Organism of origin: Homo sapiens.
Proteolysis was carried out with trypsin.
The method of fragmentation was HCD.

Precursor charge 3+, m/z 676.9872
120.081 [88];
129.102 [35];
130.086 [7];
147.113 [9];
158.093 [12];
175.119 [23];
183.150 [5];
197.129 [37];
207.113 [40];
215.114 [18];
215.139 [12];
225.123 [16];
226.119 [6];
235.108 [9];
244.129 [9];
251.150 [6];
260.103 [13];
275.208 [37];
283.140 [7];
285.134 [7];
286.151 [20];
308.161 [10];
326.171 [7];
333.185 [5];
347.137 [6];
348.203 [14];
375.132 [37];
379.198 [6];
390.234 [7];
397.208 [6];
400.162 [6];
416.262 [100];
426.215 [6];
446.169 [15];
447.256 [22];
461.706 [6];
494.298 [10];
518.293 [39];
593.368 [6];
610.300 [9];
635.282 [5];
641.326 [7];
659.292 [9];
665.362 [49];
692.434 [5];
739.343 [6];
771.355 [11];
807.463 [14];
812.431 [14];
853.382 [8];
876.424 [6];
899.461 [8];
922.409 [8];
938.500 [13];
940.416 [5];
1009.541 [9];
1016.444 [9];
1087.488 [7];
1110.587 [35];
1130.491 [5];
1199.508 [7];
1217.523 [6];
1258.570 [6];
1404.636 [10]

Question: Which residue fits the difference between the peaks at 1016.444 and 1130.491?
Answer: The gap equals 114.047 and corresponds to asparagine (N), which has a residue mass of 114.043.

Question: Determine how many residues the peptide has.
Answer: The peptide has 17 residues.

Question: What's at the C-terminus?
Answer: K (lysine).

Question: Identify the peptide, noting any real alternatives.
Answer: [+43.0058]-SFPLHFDENSFFAGDKK
Estimated probability: 99%

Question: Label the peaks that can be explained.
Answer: F immonium 120.08, y(1)-H2O+ 129.10, y(1)-NH3+ 130.09, y(1)+ 147.11, b(2)-H2O+ 260.10, y(2)+ 275.21, y(6)++ 333.19, internal PLH 348.20, y(3)+ 390.23, internal HFD 400.16, y(4)+ 447.26, y(5)+ 518.29, internal PLHFD 610.30, y(6)+ 665.36, internal PLHFDE 739.34, y(13)++ 771.36, y(7)+ 812.43, y(15)++ 876.42, y(8)+ 899.46, b(8)+ 1016.44, b(9)+ 1130.49, b(10)-H2O+ 1199.51, b(10)+ 1217.52, y(12)+ 1404.64

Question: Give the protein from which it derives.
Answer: ERO1-like protein alpha (ERO1A, Q96HE7), residues 353 to 369.

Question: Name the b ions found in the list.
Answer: b8, b9 and b10.